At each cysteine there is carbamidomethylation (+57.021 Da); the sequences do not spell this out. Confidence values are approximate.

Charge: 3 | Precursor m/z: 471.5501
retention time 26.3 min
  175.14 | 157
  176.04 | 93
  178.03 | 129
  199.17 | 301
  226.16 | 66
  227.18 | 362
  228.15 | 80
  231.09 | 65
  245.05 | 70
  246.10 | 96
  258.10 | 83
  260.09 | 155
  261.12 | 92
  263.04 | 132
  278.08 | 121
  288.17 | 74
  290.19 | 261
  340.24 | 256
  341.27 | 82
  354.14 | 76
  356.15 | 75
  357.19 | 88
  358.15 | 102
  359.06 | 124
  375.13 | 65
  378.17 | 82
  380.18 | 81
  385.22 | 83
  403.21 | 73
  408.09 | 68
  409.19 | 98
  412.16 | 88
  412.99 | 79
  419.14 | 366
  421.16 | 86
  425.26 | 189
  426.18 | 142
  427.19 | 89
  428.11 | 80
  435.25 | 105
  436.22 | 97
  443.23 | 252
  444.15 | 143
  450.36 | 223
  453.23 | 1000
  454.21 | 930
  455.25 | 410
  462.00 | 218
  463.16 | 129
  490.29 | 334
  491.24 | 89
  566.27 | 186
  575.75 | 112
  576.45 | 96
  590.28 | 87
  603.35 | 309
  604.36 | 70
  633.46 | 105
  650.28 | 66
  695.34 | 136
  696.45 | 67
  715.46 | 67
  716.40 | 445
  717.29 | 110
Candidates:
#1 M(+15.99)N(+0.98)DIVKEFEDR (prob. 98%)
Elemental formula: C59H93N15O23S; Theoretical neutral mass: 1411.6289 Da; Mass error: -0.3 ppm; Intensity explained: 21%; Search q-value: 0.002; Taxon: Homo sapiens
Matched peaks: 175.14 (y(1)), 245.05 (b(2)-H2O), 246.10 (b(2)-NH3 or b(4)²⁺), 263.04 (b(2)), 290.19 (y(2)), 378.17 (b(3)), 403.21 (y(6)-H2O²⁺), 412.16 (y(6)²⁺), 419.14 (y(3)), 462.00 (y(7)²⁺), 566.27 (y(4)), 575.75 (y(9)²⁺), 590.28 (b(5)), 633.46 (y(10)²⁺), 695.34 (y(5)), 696.45 (y(5)+i)

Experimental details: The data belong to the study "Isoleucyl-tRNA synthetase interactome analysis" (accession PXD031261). The sample is from Homo sapiens. The sample: strain: HEK293T; material: cells (anti-Flag affinity purification eluate); treatment: bait: Flag-tagged IARS1 construct; extract: anti-Flag immunoprecipitation, in-gel trypsin digest. Digest: trypsin. Instrument | Orbitrap Fusion Lumos. The fragment scans are low resolution (about ±0.5 m/z).